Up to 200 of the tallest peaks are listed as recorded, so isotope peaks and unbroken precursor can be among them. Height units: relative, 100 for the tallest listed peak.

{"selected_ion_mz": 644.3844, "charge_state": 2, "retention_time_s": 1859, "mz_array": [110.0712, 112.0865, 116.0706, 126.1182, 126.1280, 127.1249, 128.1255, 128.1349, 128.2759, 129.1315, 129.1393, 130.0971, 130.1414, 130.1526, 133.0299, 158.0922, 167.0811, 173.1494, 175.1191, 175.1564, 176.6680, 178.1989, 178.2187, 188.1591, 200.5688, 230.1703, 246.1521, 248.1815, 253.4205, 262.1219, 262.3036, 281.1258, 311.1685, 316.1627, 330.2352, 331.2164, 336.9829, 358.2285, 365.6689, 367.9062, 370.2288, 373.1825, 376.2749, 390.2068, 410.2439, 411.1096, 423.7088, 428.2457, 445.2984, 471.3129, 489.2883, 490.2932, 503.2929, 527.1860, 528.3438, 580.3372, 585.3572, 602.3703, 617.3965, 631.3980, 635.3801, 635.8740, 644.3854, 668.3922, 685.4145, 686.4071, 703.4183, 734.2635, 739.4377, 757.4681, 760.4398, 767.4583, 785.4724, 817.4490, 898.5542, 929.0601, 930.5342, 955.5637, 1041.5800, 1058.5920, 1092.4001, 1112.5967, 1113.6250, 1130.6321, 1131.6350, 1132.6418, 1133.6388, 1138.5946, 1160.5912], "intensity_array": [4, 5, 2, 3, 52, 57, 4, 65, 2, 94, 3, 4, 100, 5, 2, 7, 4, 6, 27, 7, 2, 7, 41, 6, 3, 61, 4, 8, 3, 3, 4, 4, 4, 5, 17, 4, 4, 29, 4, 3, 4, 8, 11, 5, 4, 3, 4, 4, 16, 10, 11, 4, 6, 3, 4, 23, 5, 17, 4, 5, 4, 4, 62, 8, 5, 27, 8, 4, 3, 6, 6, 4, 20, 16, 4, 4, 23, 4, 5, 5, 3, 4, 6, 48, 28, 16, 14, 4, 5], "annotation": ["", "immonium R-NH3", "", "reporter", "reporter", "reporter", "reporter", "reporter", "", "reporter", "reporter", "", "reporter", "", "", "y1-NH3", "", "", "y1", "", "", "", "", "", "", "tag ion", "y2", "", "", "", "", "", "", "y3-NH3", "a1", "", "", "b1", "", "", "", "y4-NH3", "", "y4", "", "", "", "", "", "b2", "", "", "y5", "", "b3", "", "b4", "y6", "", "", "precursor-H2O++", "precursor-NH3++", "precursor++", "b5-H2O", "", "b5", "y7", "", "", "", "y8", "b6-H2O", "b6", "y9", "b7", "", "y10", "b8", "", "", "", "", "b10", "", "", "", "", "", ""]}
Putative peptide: [TMT6plex]-QLGGTVIGSAR
ID confidence: 99%
Alternatives: none
Elemental formula: C52[13C]4H99N16[15N]O17; Precursor mass error: +2.6 ppm; Bonds covered: 10 of 10; Protein: ATP-dependent 6-phosphofructokinase, muscle type (Pfkm, P47857); Species: Mus musculus; Order taken from the database: none

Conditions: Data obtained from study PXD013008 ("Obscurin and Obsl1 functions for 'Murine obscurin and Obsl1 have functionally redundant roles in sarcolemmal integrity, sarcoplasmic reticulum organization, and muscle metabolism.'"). Taxon: Mus musculus. Experimental condition: run type: fraction series; material: soleus muscle. The digesting enzyme was trypsin. Note that the data were acquired on LTQ Orbitrap Elite with HCD fragmentation.